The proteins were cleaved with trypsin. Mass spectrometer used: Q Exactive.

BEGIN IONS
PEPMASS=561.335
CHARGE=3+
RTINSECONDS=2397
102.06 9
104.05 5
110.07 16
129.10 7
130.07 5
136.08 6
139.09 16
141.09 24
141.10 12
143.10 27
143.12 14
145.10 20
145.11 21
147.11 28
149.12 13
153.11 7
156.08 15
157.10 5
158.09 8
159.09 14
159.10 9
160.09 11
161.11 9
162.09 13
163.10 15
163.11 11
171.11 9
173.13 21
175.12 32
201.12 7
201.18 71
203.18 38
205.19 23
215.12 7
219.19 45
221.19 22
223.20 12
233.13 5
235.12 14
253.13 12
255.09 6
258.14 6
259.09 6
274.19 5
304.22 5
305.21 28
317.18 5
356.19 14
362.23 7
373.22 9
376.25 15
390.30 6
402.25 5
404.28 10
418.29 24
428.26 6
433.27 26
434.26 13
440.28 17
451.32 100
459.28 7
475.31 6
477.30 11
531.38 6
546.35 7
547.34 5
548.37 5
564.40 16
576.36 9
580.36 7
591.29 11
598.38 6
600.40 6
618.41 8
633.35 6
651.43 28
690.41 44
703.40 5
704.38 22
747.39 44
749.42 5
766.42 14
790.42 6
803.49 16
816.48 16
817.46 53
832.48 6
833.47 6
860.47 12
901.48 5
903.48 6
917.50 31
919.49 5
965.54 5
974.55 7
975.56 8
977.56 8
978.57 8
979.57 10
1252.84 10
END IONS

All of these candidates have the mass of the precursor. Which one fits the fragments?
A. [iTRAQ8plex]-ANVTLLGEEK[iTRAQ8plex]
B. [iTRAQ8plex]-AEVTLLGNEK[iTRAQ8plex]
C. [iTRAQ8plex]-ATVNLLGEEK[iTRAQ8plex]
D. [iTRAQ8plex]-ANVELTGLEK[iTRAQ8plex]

Candidate C, [iTRAQ8plex]-ATVNLLGEEK[iTRAQ8plex]. b and y ions matched in the spectrum: 6 for A, 3 for B, 8 for C and 3 for D.

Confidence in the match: confident
Peak identities: [(102.06, "E immonium"), (305.21, "tag ion"), (376.25, "b1"), (451.32, "y1"), (459.28, "b2-18"), (477.30, "b2"), (548.37, "a3"), (576.36, "b3"), (580.36, "y2"), (690.41, "b4"), (766.42, "y4"), (803.49, "b5"), (975.56, "y6-17")]